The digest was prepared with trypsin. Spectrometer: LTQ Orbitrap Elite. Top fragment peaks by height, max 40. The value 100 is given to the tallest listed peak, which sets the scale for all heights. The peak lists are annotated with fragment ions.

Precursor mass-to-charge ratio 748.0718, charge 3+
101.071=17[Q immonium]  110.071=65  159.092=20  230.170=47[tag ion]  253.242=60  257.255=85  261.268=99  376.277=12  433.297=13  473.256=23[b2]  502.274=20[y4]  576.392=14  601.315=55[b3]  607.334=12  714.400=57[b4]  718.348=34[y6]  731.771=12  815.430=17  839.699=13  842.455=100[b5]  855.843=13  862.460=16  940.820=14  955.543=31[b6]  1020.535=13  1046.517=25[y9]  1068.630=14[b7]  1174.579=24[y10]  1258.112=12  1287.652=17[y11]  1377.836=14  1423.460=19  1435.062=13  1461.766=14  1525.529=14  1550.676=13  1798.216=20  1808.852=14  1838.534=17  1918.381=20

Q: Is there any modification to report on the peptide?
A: Yes, the following: a TMT 6/10/11-plex tag on the N-terminus.

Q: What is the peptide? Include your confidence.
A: (tmt)-DQQIQLLQSQLSEAQQR (99%)

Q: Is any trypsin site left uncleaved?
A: None present.

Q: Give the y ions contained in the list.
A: y4, y6, y9, y10 and y11.